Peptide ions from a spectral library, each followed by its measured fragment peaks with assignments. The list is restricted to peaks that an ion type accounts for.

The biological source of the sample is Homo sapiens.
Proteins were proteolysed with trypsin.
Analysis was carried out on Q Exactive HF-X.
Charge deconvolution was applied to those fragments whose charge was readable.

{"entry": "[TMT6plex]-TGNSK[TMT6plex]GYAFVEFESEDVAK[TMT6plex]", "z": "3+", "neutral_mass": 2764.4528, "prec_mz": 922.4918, "MZ": [2765.469, 2220.092, 1888.992, 1759.948, 1731.954, 1612.879, 1584.884, 1483.836, 1455.842, 1384.767, 1356.772, 1282.641, 1237.698, 1166.661, 1153.596, 1138.665, 1080.570, 1006.529, 1003.596, 946.574, 910.458, 877.486, 790.453, 661.410, 546.383, 447.314, 376.277, 331.219, 230.171, 136.076, 120.081], "relInt": [311, 163, 138, 105, 62, 471, 70, 309, 99, 587, 288, 90, 513, 296, 103, 215, 47, 112, 71, 79, 56, 190, 84, 160, 297, 340, 330, 75, 999, 142, 93], "annotation": ["precursor", "b16", "b13", "b12", "a12", "b11", "a11", "b10", "a10", "b9", "a9", "y9", "b8", "b7", "y8", "a7", "y15-NH3 2+", "y7", "b6", "b5", "y14 2+", "y6", "y5", "y4", "y3", "y2", "y1", "b1", "whole tag", "immonium Y", "immonium F"]}
Conf.: secure, 99%

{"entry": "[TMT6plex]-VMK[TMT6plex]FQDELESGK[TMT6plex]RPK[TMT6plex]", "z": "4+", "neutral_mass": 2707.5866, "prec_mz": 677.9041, "MZ": [2708.602, 2380.371, 2080.164, 1892.071, 1616.946, 1578.865, 1501.916, 1483.898, 1372.870, 1336.739, 1207.693, 1130.744, 1113.719, 1092.666, 964.607, 936.613, 817.539, 473.330, 376.277, 329.240, 301.245, 230.171, 120.081, 102.055], "relInt": [999, 58, 13, 17, 17, 22, 75, 17, 34, 34, 83, 76, 16, 16, 16, 14, 24, 45, 59, 31, 32, 292, 31, 14], "annotation": ["precursor", "y14", "b12", "y12", "y10", "b9", "y9", "y9-H2O", "y8", "b7", "b6", "y6", "y6-NH3", "b5", "b4", "a4", "b3", "y2", "y1", "b1", "a1", "whole tag", "immonium F", "immonium E"]}
Conf.: secure, 99%

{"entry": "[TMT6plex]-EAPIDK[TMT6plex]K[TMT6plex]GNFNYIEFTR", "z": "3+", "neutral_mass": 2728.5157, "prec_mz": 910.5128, "MZ": [2729.532, 2371.325, 2307.302, 2300.285, 2178.259, 2090.152, 2065.175, 2037.180, 1975.123, 1958.100, 1902.110, 1640.999, 1617.863, 1260.602, 1089.541, 942.471, 828.427, 755.416, 552.279, 430.251, 423.236, 402.256, 359.214, 331.219, 276.167, 259.141, 230.171, 175.119, 158.093, 120.081, 112.087], "relInt": [999, 119, 116, 144, 63, 25, 106, 80, 318, 25, 102, 32, 25, 58, 22, 21, 22, 175, 35, 158, 114, 66, 239, 93, 30, 31, 404, 236, 33, 26, 27], "annotation": ["precursor", "y16", "b14", "y15", "b13", "y13", "b12", "a12", "y12", "y12-NH3", "b11", "b9", "y11", "y10", "y8", "y7", "y6", "b5", "y4", "b2", "y3", "a2", "b1", "a1", "y2", "y2-NH3", "whole tag", "y1", "y1-NH3", "immonium F", "immonium R-NH3"]}
Conf.: secure, 99%

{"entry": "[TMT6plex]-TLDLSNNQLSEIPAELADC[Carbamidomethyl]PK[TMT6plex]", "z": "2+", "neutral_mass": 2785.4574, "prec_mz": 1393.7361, "MZ": [2786.478, 1671.883, 1557.832, 1540.809, 1529.837, 1444.751, 1426.734, 1416.757, 1342.727, 1315.708, 1297.693, 1229.642, 1228.676, 1211.640, 1200.682, 1132.590, 1115.592, 1098.571, 1087.597, 1061.552, 987.533, 970.514, 959.539, 932.510, 873.490, 855.478, 845.495, 819.425, 759.447, 748.388, 741.436, 731.453, 672.415, 644.420, 633.361, 616.332, 615.350, 597.289, 559.330, 482.262, 473.330, 444.303, 416.308, 411.225, 376.277, 331.219, 303.224, 298.141, 230.171, 169.098], "relInt": [71, 29, 140, 60, 29, 271, 150, 52, 85, 92, 59, 628, 74, 75, 27, 33, 300, 53, 85, 65, 196, 24, 45, 149, 141, 28, 35, 184, 161, 198, 29, 36, 238, 30, 830, 58, 56, 60, 999, 30, 927, 161, 53, 57, 367, 247, 66, 102, 603, 30], "annotation": ["precursor", "y13", "b12", "b12-NH3", "a12", "b11", "b11-H2O", "a11", "y10", "b10", "b10-H2O", "y9", "b9", "b9-NH3", "a9", "y8", "b8", "b8-NH3", "a8", "y7", "b7", "b7-NH3", "a7", "y6", "b6", "b6-H2O", "a6", "y5", "b5", "y4", "b5-H2O", "a5", "b4", "a4", "y3", "y3-NH3", "y3-H2O", "int(PAELAD)", "b3", "int(PAELA)", "y2", "b2", "a2", "int(EIPA)", "y1", "b1", "a1", "int(PAE)", "whole tag", "int(PA)"]}
Conf.: secure, 99%